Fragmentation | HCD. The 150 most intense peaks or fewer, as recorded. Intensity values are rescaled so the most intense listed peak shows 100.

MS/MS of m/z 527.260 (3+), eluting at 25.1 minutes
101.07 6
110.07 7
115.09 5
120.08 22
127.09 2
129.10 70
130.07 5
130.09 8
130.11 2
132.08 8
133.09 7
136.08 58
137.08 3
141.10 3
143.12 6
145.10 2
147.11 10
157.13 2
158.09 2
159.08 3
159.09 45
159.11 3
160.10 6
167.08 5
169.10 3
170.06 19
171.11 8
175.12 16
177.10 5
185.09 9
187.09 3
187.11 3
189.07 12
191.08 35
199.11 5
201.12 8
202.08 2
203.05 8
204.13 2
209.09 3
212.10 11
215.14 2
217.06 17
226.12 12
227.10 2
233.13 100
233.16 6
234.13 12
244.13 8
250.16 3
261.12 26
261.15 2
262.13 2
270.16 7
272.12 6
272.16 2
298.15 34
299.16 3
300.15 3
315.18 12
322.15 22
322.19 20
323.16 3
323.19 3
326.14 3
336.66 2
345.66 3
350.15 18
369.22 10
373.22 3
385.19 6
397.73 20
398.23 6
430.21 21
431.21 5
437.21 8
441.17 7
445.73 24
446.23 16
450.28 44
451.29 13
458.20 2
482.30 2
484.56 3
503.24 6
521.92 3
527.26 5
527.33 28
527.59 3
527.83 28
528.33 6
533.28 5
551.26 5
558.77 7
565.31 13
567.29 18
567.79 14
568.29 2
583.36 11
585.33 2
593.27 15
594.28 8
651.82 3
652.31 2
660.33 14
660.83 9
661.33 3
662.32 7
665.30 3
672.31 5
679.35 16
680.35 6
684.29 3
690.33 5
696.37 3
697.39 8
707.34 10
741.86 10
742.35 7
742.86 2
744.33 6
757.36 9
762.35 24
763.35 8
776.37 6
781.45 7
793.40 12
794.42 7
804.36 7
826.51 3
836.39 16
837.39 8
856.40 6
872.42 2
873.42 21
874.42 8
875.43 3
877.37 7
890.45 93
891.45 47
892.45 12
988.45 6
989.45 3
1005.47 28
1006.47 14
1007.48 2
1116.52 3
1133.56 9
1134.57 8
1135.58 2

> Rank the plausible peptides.
PYWKDPNNDFRK
Conf.: 99%

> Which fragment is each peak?
a2 = 233.13; y7 = 890.45; y1-H2O = 129.10; Y immonium = 136.08; y7 M+1 = 891.45; W immonium = 159.09; y3 = 450.28; y8 = 1005.47; b2 = 261.12; y7++ = 445.73; int(YW-CO) = 322.15; F immonium = 120.08; int(WKD) = 430.21; y7-NH3 = 873.42; y9++ = 567.29; int(YW) = 350.15; y7++ M+1 = 446.23; y5 = 679.35; int(YWKD) = 593.27; y8 M+1 = 1006.47; y9++ M+1 = 567.79; y10++ = 660.33; y3 M+1 = 451.29; y4 = 565.31; int(WK) = 315.18; a2 M+1 = 234.13; y7 M+2 = 892.45; y6 = 793.40; int(PN) = 212.10; y11++ = 741.86; y1 = 147.11; y9 = 1133.56; y10++ M+1 = 660.83; y1-NH3 = 130.09; y7-NH3 M+1 = 874.42; int(KD) = 244.13; y7-NH3++ = 437.21; y9 M+1 = 1134.57; y9-NH3++ = 558.77; int(DPNN) = 441.17; y11++ M+1 = 742.35; y5-NH3 = 662.32; y8-NH3 = 988.45; y8++ = 503.24; y5 M+1 = 680.35; y6-NH3 = 776.37; W immonium M+1 = 160.10; b6-H2O++ = 385.19; b5 = 690.33; prec+++ = 527.26; b5-H2O = 672.31; int(WKD) M+1 = 431.21; int(YW-CO) M+1 = 323.16; y8-NH3 M+1 = 989.45; Y immonium M+1 = 137.08; int(PNN) = 326.14; y10-NH3++ = 651.82; y7-NH3 M+2 = 875.43; prec+++ M+1 = 527.59; y10++ M+2 = 661.33; b5++ = 345.66; y9++ M+2 = 568.29; y11++ M+2 = 742.86; y8 M+2 = 1007.48; b5-H2O++ = 336.66; y1-H2O M+1 = 130.11; b2 M+1 = 262.13

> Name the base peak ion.
The ion observed at m/z 233.13 is a2. It represents the first 2 residues (PY), charge 1+, minus CO.

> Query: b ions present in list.
b2 and b5.